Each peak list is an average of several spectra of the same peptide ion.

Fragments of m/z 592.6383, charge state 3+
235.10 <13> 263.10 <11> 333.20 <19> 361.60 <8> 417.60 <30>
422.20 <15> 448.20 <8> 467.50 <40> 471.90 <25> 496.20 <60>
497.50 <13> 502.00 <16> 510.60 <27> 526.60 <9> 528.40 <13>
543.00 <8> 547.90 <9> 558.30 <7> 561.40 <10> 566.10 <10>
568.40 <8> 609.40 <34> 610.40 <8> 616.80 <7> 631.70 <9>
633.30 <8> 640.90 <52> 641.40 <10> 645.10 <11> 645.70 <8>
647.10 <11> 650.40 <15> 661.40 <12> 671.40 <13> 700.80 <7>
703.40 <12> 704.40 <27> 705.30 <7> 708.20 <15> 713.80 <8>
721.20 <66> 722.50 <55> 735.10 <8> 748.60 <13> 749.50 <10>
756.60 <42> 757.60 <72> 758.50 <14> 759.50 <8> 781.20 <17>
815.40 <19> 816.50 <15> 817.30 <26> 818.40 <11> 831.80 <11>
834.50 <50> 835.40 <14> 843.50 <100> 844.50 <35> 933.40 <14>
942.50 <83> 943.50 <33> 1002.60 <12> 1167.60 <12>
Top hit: YVSDANAIVSFLYWK - 0.99
Bond coverage: 10 of 14
Taxon: Schizosaccharomyces pombe
Matched peaks: 235.10 a2; 263.10 b2; 333.20 y2; 361.60 b7^2+; 417.60 b8^2+; 467.50 b9^2+; 471.90 y7^2+; 496.20 y3; 502.00 b10-H2O^2+; 528.40 y8^2+; 609.40 y4; 610.40 y4 iso1; 633.30 b6-NH3; 640.90 b12^2+; 650.40 b6; 703.40 b7-H2O; 713.80 y12^2+ or b13-H2O^2+; 721.20 b7; 722.50 b13^2+; 748.60 y13-H2O^2+; 756.60 y5; 757.60 y13^2+; 815.40 b14^2+; 834.50 b8; 835.40 b8 iso1; 843.50 y6; 844.50 y6 iso1; 933.40 b9; 942.50 y7; 943.50 y7 iso1; 1167.60 b11

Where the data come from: Species: Schizosaccharomyces pombe. Which fragmentation method? CID. Low-resolution MS/MS; allow 0.5 m/z on fragment masses.